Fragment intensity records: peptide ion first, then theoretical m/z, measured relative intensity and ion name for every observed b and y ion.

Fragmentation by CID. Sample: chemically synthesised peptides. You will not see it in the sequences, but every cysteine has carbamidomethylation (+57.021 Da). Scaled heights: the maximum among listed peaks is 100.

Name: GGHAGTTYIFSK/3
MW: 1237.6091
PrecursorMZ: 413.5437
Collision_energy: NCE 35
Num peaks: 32
126.558 1 b3++
147.113 1 y1
162.077 1 b4++
191.110 1 y3++
234.145 7 y2
241.111 1 b6++
247.652 29 y4++
252.109 1 b3
291.635 12 b7++
323.146 1 b4
329.184 62 y5++
373.167 29 b8++
379.708 19 y6++
380.168 19 b5
381.213 75 y3
429.709 27 b9++
430.232 27 y7++
458.742 1 y8++
481.215 12 b6
494.261 100 y9++
494.297 100 y4
503.243 5 b10++
546.759 3 b11++
562.790 1 y10++
582.263 27 b7
591.301 1 y11++
657.361 46 y5
745.326 21 b8
758.408 3 y6
858.410 1 b9
859.456 1 y7
1005.479 1 b10

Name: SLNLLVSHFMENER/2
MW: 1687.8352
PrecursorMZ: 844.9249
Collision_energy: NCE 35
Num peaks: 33
304.162 1 y2
315.166 7 b3
418.204 8 y3
428.250 11 b4
481.711 1 y7++
506.285 5 b9++
525.227 3 y8++
541.334 8 b5
547.247 6 y4
574.761 6 y9++
631.303 7 y10++
636.326 1 b11++
640.403 5 b6
678.288 16 y5
687.845 4 y11++
693.348 1 b12++
727.435 5 b7
744.867 25 y12++
757.869 3 b13++
801.409 20 y13++
825.356 29 y6
864.494 4 b8
962.415 37 y7
1011.562 10 b9
1049.447 100 y8
1142.603 7 b10
1148.515 68 y9
1261.599 25 y10
1271.645 9 b11
1374.683 3 y11
1385.688 2 b12
1488.726 1 y12
1514.731 3 b13

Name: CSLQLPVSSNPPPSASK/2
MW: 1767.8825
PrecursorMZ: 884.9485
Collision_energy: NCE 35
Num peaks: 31
248.070 1 b2
305.182 1 y3
361.154 5 b3
392.214 1 y4
486.243 1 y10++
489.213 9 b4
489.267 9 y5
584.304 8 y12++
586.320 10 y6
602.297 23 b5
640.846 1 y13++
683.372 54 y7
699.349 1 b6
704.875 1 y14++
761.417 4 y15++
797.415 7 y8
798.418 12 b7
971.479 17 y10
972.482 9 b9
1070.548 2 y11
1086.525 25 b10
1167.600 100 y12
1183.578 4 b11
1280.630 16 b12
1280.684 16 y13
1377.683 1 b13
1408.743 4 y14
1464.715 2 b14
1521.827 1 y15
1535.752 3 b15
1622.784 1 b16

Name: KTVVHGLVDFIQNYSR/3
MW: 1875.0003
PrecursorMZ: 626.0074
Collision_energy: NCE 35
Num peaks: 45
175.119 1 y1
213.111 1 y3++
214.647 1 b4++
230.150 1 b2
262.151 8 y2
270.132 1 y4++
283.176 2 b5++
311.687 2 b6++
329.218 1 b3
334.162 6 y5++
368.229 11 b7++
417.763 21 b8++
425.214 13 y3
428.287 5 b4
464.238 7 y7++
539.257 49 y4
548.811 45 b10++
565.346 11 b5
571.285 6 y9++
605.353 65 b11++
627.828 1 y10++
656.338 4 y11++
667.316 100 y5
669.382 33 b12++
724.868 17 y12++
726.404 19 b13++
735.451 9 b7
774.402 6 y13++
780.400 32 y6
807.936 19 b14++
823.936 8 y14++
834.520 10 b8
851.452 13 b15++
874.460 48 y15++
927.468 19 y7
949.547 10 b9
1042.495 21 y8
1096.615 9 b10
1141.564 6 y9
1209.699 5 b11
1254.648 1 y10
1311.669 2 y11
1337.758 1 b12
1448.728 1 y12
1547.797 1 y13

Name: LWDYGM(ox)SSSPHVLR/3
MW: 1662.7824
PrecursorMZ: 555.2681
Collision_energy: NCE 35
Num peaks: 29
175.119 1 y1
262.669 1 y4++
288.203 1 y2
300.171 15 b2
311.195 1 y5++
354.711 2 y6++
387.271 1 y3
398.227 1 y7++
415.198 6 b3
441.743 3 y8++
515.261 2 y9++
524.330 2 y4
543.772 10 y10++
578.261 1 b4
621.383 2 y5
625.303 17 y11++
635.282 1 b5
682.817 100 y12++
688.801 1 b12++
708.415 1 y6
745.343 1 b13++
775.856 10 y13++
782.318 1 b6
795.447 1 y7
869.350 1 b7
882.479 1 y8
956.382 1 b8
1043.414 1 b9
1086.536 1 y10

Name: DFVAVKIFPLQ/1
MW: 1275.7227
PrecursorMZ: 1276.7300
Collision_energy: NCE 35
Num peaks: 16
357.213 1 y3
362.171 1 b3
433.208 10 b4
504.282 8 y4
532.277 20 b5
617.366 1 y5
660.372 7 b6
745.461 16 y6
773.456 58 b7
844.529 6 y7
915.566 4 y8
920.524 100 b8
1014.635 4 y9
1017.577 7 b9
1130.661 32 b10
1161.703 29 y10

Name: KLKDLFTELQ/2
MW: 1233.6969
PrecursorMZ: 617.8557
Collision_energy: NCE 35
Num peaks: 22
242.186 6 b2
260.160 24 y2
370.281 7 b3
373.234 1 b6++
389.203 4 y3
423.758 2 b7++
485.308 13 b4
488.279 10 b8++
490.251 12 y4
497.266 1 y8++
544.821 35 b9++
553.808 10 y9++
598.392 21 b5
637.319 10 y5
745.461 33 b6
750.403 11 y6
846.508 19 b7
865.430 4 y7
975.551 49 b8
993.525 12 y8
1088.635 100 b9
1106.609 12 y9

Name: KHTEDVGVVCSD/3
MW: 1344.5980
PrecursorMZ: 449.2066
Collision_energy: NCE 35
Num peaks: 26
134.045 5 y1
184.108 1 b3++
221.077 19 y2
266.161 1 b2
306.143 1 b5++
355.677 3 b6++
367.209 1 b3
381.107 8 y3
384.188 1 b7++
433.722 12 b8++
480.176 6 y4
483.256 26 b9++
496.251 1 b4
563.271 100 b10++
579.244 1 y5
606.788 96 b11++
609.259 44 y11++
611.278 1 b5
636.266 1 y6
710.347 1 b6
735.334 1 y7
767.368 1 b7
850.361 1 y8
866.437 1 b8
965.505 1 b9
979.404 1 y9

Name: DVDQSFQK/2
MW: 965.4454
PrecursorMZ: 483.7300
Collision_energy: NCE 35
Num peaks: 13
215.103 51 b2
255.140 1 y4++
275.171 6 y2
330.130 12 b3
422.240 11 y3
458.188 12 b4
509.272 34 y4
545.220 7 b5
637.330 23 y5
692.289 5 b6
752.357 100 y6
820.347 22 b7
851.426 1 y7

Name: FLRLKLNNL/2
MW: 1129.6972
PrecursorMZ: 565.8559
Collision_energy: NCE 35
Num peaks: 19
246.145 9 y2
261.160 5 b2
301.187 1 y5++
360.188 8 y3
386.266 4 b6++
417.261 27 b3
443.287 33 b7++
473.272 8 y4
492.322 59 y8++
500.309 100 b8++
530.345 19 b4
601.367 9 y5
658.440 60 b5
714.451 10 y6
771.524 35 b6
870.552 14 y7
885.567 29 b7
983.636 8 y8
999.610 2 b8

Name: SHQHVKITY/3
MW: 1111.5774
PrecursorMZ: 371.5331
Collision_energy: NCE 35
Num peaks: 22
177.082 1 b3++
182.081 67 y1
225.098 35 b2
245.611 23 b4++
283.129 9 y2
295.146 12 b5++
312.192 13 y5++
353.157 5 b3
359.193 1 b6++
380.721 4 y6++
396.213 2 y3
415.735 28 b7++
444.751 20 y7++
466.259 100 b8++
490.216 26 b4
513.280 11 y8++
524.308 29 y4
589.284 16 b5
623.376 19 y5
717.379 3 b6
760.435 1 y6
830.463 1 b7

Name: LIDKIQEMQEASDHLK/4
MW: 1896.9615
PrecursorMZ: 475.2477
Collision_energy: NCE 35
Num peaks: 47
147.113 1 y1
199.132 10 y3++
200.443 1 y5+++
227.175 4 b2
235.652 1 b4++
260.197 1 y2
267.136 1 y7+++
292.194 1 b5++
300.161 1 y5++
335.680 2 y6++
342.202 1 b3
353.503 1 y9+++
356.224 1 b6++
397.256 1 y3
400.201 1 y7++
420.745 1 b7++
439.203 1 y11+++
464.230 1 y8++
470.297 1 b4
486.265 1 b8++
512.283 1 y4
519.596 3 y13+++
529.750 1 y9++
546.931 1 b14+++
550.294 2 b9++
557.938 100 y14+++
583.381 1 b5
584.626 1 b15+++
594.272 1 y10++
595.633 27 y15+++
599.315 6 y5
614.816 5 b10++
650.334 1 b11++
658.301 1 y11++
670.352 2 y6
711.440 1 b6
714.843 2 y12++
751.364 1 b13++
799.394 2 y7
819.893 1 b14++
836.404 1 y14++
840.483 1 b7
876.435 1 b15++
892.946 1 y15++
927.453 1 y8
971.523 1 b8
1187.536 1 y10

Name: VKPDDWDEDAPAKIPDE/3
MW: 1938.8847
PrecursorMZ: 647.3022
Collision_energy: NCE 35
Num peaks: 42
228.171 3 b2
263.087 3 y2
278.142 1 b5++
301.163 1 y5++
325.223 1 b3
360.140 33 y3
371.182 1 b6++
385.208 88 y7++
420.727 7 y8++
428.695 1 b7++
440.250 1 b4
473.224 4 y4
478.240 1 y9++
493.217 2 b8++
550.730 15 b9++
555.277 2 b5
586.249 38 b10++
600.275 1 y11++
601.319 7 y5
634.775 4 b11++
670.294 3 b12++
672.356 10 y6
693.315 2 y12++
734.341 14 b13++
741.357 2 b6
750.828 1 y13++
769.409 100 y7
808.342 1 y14++
839.410 9 b15++
840.446 5 y8
856.868 14 y15++
896.923 22 b16++
920.915 1 y16++
955.473 3 y9
985.426 4 b8
1084.516 1 y10
1100.453 6 b9
1171.490 34 b10
1268.543 1 b11
1339.580 1 b12
1385.622 1 y12
1467.675 1 b13

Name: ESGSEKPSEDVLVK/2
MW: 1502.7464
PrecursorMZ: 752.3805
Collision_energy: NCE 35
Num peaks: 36
217.082 1 b2
246.181 6 y2
274.103 1 b3
358.167 1 b7++
359.265 7 y3
361.135 2 b4
401.682 1 b8++
458.334 28 y4
466.204 1 b9++
490.178 7 b5
507.795 2 y9++
523.717 4 b10++
572.316 1 y10++
573.251 12 b11++
573.361 12 y5
615.832 8 y11++
618.273 7 b6
629.794 3 b12++
644.343 12 y12++
679.328 3 b13++
687.859 27 y13++
702.403 2 y6
715.326 2 b7
789.435 6 y7
802.358 1 b8
886.488 100 y8
931.400 4 b9
1014.583 20 y9
1046.427 26 b10
1143.626 5 y10
1145.496 11 b11
1230.658 1 y11
1258.580 14 b12
1287.679 1 y12
1357.648 13 b13
1374.711 1 y13